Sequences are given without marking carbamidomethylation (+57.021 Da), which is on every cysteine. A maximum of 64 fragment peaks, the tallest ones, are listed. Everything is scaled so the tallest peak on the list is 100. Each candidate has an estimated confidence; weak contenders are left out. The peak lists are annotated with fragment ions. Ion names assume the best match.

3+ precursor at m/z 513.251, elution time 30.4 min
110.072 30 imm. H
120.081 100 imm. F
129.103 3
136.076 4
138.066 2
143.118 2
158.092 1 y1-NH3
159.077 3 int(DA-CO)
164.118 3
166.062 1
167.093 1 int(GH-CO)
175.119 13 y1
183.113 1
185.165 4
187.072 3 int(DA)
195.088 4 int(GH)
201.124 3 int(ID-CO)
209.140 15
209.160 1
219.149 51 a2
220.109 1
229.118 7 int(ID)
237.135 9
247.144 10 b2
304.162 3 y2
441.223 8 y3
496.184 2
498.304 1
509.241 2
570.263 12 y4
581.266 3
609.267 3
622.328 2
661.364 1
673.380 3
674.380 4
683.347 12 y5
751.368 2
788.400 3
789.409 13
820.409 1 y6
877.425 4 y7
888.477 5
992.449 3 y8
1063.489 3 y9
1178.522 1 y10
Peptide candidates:
1. FVIDADGHIEHER - 0.75
2. FVLDADGHIEHER - 0.25
I/L variants: identical fragment masses.
Observed mass: 1536.731 Da

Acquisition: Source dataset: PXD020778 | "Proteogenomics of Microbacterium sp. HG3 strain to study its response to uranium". Material from Microbacterium sp. was analysed. Proteins were subjected to digestion with trypsin. Source instrument: Q Exactive HF.